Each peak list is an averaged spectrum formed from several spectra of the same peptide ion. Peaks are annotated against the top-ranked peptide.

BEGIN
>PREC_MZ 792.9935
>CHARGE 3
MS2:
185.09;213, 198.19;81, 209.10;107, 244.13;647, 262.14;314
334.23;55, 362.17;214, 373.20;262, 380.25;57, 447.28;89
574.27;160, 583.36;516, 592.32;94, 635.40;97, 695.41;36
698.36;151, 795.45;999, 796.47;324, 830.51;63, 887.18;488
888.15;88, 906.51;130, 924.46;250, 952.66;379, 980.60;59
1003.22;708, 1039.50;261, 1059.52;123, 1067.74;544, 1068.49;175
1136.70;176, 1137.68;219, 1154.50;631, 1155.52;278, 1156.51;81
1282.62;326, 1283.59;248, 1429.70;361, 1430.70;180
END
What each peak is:
| m/z | ion |
|---|---|
| 262.14 | y2 +DK |
| 583.36 | y5 +SYA |
| 698.36 | y6 +D |
| 795.45 | y7 +P |
| 924.46 | y8 +E |
| 1039.50 | y9 +D |
| 1154.50 | y10 +D |
| 1282.62 | y11 +K |
| 1429.70 | y12 +F |
| 887.18 | y15++ +DDI |
| 952.66 | y16++ +M |
| 635.40 | y16+++ |
| 1003.22 | y17++ +T |
| 1067.74 | y18++ +E |
| 244.13 | b2 +NE |
| 373.20 | b3 +E |
| 906.51 | y8-H2O |
| 796.47 | y7 13C |
| 1155.52 | y10 13C |
| 1283.59 | y11 13C |
| 1430.70 | y12 13C |
Candidate: NEETMDDIFKDDEPDSYADK
Confidence in the match: near certain
Close rivals: none
Modified residues: none
Monoisotopic mass: 2375.9587 Da
Explained intensity: 79%
Cleavages seen: 13 of 19

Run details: In terms of species, the sample is from Zea mays. Peptide fragmentation: HCD. MS2 resolution: low (0.5 m/z tolerance).